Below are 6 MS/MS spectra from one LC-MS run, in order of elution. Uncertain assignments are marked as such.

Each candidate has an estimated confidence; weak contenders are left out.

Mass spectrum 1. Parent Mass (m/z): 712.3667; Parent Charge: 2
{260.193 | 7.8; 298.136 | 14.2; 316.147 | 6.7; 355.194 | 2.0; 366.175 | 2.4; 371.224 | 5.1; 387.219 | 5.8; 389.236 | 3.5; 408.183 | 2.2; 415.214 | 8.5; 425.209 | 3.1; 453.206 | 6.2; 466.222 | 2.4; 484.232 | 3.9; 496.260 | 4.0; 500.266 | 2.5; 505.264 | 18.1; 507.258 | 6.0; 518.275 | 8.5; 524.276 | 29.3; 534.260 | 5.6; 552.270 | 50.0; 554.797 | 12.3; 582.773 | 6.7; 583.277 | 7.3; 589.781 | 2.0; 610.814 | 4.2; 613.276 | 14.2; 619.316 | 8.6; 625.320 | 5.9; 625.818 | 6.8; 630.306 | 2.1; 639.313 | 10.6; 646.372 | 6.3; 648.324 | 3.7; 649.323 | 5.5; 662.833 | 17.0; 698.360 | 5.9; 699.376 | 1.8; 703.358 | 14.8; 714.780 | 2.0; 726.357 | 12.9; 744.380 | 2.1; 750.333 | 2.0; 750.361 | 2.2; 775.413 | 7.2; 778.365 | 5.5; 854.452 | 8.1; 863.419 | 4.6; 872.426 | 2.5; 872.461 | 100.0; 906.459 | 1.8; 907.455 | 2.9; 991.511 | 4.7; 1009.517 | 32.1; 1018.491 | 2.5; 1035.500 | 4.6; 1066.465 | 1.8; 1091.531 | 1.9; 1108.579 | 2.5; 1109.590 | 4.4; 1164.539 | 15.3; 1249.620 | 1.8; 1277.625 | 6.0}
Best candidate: VSEVHPEKEELK - near certain, 99%
Explained intensity: 87%
Stretches of unproven order: none
Peak assignments:
* 260.193 = y2
* 298.136 = b3-H2O
* 316.147 = b3
* 355.194 = internal PEK
* 366.175 = internal EVH
* 371.224 = y3-H2O
* 387.219 = a4
* 389.236 = y3
* 415.214 = b4
* 453.206 = internal SEVH
* 484.232 = internal PEKE
* 496.260 = y8-H2O²⁺
* 500.266 = y4-H2O
* 505.264 = y8²⁺
* 518.275 = y4
* 524.276 = a5
* 534.260 = b5-H2O
* 552.270 = b5
* 554.797 = y9²⁺
* 582.773 = b10²⁺
* 583.277 = b10²⁺ 13C
* 613.276 = internal PEKEE
* 619.316 = y10²⁺
* 630.306 = b11-H2O²⁺
* 639.313 = b11²⁺
* 646.372 = y5
* 649.323 = b6
* 662.833 = y11²⁺
* 703.358 = precursor-H2O²⁺
* 726.357 = internal PEKEEL
* 775.413 = y6
* 778.365 = b7
* 854.452 = y7-H2O
* 872.461 = y7
* 906.459 = b8
* 991.511 = y8-H2O
* 1009.517 = y8
* 1035.500 = b9
* 1108.579 = y9
* 1164.539 = b10
* 1249.620 = a11
* 1277.625 = b11

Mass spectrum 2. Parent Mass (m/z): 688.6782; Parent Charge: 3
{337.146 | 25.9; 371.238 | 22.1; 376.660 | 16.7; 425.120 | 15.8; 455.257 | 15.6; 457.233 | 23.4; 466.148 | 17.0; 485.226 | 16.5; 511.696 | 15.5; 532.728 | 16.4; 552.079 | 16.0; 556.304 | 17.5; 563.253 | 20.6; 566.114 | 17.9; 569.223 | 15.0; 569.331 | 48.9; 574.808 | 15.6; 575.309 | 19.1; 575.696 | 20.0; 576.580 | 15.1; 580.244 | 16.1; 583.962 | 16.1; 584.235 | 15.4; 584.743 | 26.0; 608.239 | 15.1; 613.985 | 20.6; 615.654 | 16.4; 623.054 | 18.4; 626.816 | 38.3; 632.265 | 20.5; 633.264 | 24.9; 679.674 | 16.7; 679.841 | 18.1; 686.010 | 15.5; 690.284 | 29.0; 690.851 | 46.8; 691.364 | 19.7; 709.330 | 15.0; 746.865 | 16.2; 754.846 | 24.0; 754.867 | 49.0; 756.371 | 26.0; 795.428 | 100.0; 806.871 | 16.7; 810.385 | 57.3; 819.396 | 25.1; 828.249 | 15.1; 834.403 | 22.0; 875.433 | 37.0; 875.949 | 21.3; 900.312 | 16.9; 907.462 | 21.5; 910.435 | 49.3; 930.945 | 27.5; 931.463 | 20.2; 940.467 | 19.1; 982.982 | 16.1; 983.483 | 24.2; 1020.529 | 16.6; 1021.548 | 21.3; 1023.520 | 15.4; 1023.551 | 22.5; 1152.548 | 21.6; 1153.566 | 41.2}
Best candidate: VSQLQEQVELDQNHLQR - very likely, 90%
Explained intensity: 24%
Stretches of unproven order: S2-Q3, L4-Q5, E6-V8, D11-R17
Peak assignments:
* 457.233 = internal SQLQ
* 485.226 = internal QEQV
* 556.304 = b5
* 583.962 = y14³⁺
* 754.867 = y12²⁺
* 810.385 = y13-NH3²⁺
* 875.433 = y14²⁺
* 910.435 = y7
* 930.945 = y15-NH3²⁺
* 982.982 = y16²⁺
* 983.483 = y16²⁺ 13C
* 1023.520 = y8
* 1152.548 = y9

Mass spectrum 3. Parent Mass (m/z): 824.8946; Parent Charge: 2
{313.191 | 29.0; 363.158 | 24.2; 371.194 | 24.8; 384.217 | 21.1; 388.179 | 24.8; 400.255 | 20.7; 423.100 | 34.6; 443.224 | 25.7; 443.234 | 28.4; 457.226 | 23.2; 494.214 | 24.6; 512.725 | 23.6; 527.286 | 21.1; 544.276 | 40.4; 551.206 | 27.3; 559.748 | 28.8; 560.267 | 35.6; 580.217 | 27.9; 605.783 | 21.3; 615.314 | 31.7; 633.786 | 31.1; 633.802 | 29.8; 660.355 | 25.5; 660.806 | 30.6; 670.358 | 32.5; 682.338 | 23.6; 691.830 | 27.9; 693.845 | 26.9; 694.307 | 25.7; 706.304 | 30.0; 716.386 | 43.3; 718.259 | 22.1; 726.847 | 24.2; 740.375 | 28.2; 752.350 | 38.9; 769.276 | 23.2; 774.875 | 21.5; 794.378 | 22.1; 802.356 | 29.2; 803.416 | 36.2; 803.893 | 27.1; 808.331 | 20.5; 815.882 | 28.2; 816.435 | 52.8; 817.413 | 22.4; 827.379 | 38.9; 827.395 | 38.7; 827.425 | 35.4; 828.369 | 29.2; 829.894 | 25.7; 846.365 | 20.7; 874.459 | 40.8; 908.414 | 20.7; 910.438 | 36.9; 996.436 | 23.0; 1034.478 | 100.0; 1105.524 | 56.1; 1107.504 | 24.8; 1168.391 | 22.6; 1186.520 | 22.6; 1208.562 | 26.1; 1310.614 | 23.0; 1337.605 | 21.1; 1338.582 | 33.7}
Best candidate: TPLMTAC(+57.02)ASGNIDAVK - very likely, 90%
Explained intensity: 27%
Stretches of unproven order: T1-L3, G10-K16
Peak assignments:
* 443.234 = b4
* 544.276 = b5
* 615.314 = b6
* 660.806 = y13-NH3²⁺
* 716.386 = y7
* 803.416 = y8
* 815.882 = precursor-H2O²⁺
* 828.369 = b8-H2O
* 846.365 = b8
* 874.459 = y9
* 1034.478 = y10
* 1105.524 = y11
* 1337.605 = y13

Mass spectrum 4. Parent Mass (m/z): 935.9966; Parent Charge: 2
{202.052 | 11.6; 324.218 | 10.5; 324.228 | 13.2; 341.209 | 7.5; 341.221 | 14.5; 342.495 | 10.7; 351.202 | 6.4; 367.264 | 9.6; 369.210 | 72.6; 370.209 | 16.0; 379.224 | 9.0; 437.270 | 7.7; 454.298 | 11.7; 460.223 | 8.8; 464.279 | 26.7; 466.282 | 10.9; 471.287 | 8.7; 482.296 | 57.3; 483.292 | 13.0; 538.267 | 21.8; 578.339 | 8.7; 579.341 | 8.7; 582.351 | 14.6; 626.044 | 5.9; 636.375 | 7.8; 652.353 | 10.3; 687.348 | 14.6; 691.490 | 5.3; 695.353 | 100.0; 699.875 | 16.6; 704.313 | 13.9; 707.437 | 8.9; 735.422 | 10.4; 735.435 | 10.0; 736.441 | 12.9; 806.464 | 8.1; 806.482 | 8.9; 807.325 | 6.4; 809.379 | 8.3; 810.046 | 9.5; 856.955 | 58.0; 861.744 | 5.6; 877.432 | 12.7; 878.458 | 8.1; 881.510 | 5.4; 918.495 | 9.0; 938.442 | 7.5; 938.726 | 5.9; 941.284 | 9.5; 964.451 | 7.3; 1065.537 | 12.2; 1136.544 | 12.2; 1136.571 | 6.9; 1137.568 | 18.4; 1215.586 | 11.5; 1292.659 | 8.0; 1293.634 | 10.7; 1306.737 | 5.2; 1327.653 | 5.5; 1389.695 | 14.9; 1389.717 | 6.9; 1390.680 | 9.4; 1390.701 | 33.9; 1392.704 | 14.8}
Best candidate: SAPILPGVATSPELPEHR - very likely, 90%
Explained intensity: 47%
Stretches of unproven order: S1-A2, P3-I4, T10-L14, P15-R18
Peak assignments:
* 324.228 = internal PIL
* 341.221 = a4
* 351.202 = b4-H2O
* 369.210 = b4
* 464.279 = b5-H2O
* 482.296 = b5
* 538.267 = y4
* 579.341 = b6
* 636.375 = b7
* 695.353 = y13²⁺
* 735.435 = b8
* 806.482 = b9
* 856.955 = y16²⁺
* 1065.537 = y9
* 1136.571 = y10
* 1292.659 = y12
* 1389.717 = y13

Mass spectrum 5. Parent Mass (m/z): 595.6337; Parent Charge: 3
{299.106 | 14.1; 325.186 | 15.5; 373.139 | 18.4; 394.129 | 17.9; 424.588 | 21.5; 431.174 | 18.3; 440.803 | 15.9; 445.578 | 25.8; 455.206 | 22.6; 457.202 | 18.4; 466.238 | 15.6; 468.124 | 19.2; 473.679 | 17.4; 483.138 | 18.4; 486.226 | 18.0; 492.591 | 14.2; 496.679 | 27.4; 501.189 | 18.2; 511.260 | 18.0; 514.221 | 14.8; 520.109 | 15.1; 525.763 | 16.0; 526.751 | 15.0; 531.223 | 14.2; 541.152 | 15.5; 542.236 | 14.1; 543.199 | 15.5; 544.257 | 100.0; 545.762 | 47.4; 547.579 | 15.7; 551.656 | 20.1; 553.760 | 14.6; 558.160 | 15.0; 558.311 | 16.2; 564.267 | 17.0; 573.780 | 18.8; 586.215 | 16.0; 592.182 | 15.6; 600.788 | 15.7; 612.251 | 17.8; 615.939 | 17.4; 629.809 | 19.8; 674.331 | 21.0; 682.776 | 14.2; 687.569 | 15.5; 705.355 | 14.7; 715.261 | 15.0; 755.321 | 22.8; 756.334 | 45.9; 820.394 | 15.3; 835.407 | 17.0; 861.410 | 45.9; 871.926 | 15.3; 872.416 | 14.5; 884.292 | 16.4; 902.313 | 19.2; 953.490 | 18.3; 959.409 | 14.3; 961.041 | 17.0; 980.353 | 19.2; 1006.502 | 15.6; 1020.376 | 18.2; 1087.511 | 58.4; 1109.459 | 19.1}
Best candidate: VGWEILPEEVHYWK - toss-up, 60%; else none of these - toss-up, 40%
Peak assignments:
* 544.257 = y8²⁺
* 861.410 = y6
* 1087.511 = y8

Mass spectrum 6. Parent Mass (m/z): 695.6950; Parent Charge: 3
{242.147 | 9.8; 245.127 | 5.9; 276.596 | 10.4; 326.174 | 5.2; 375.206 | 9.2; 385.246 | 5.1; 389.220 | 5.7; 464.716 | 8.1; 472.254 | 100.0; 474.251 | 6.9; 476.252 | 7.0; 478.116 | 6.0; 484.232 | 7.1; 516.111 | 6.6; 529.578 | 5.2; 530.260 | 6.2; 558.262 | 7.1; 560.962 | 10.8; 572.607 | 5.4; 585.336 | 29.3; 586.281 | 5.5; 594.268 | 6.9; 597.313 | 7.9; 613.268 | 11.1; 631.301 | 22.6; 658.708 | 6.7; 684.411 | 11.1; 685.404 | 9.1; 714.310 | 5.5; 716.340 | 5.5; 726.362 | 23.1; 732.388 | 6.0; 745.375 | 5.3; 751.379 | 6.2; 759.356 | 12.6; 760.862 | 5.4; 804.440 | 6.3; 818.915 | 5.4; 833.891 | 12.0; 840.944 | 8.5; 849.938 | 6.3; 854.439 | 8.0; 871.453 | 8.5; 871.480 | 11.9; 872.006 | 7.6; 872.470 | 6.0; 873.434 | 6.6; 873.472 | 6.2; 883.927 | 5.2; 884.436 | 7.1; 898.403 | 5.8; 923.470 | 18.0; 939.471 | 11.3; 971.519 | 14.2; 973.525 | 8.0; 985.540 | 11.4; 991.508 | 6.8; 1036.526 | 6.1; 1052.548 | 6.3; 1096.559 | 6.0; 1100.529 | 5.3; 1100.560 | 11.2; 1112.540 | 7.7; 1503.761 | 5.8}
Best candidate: AGIFPGDTILETGEVIPPMK - very likely, 90%
Explained intensity: 36%
Stretches of unproven order: A1-I3, P5-T8, T12-E14, P18-K20
Peak assignments:
* 242.147 = b3
* 375.206 = y3
* 389.220 = b4
* 472.254 = y4
* 585.336 = y5
* 684.411 = y6
* 759.356 = b8
* 854.439 = b9-H2O
* 971.519 = y9
* 985.540 = b10
* 1096.559 = b11-H2O
* 1100.560 = y10

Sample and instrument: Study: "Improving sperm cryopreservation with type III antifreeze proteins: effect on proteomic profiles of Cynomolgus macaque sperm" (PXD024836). The study asks how antifreeze protein III (AFP III) protects cynomolgus macaque sperm during cryopreservation. Sperm proteomes of three groups were compared: fresh sperm, sperm frozen-thawed without AFP III, and sperm frozen-thawed with 0.1 µg/ml AFP III. Washed sperm were sonicated in lysis buffer, and protein was quantified by BCA and digested with trypsin. Peptides were separated on a 25 cm C18 column with a nanoElute UHPLC and analysed label-free on a timsTOF Pro in PASEF mode. Experimental condition: organism: Macaca fascicularis; material: sperm. The protease used was trypsin. Spectrometer: timsTOF Pro.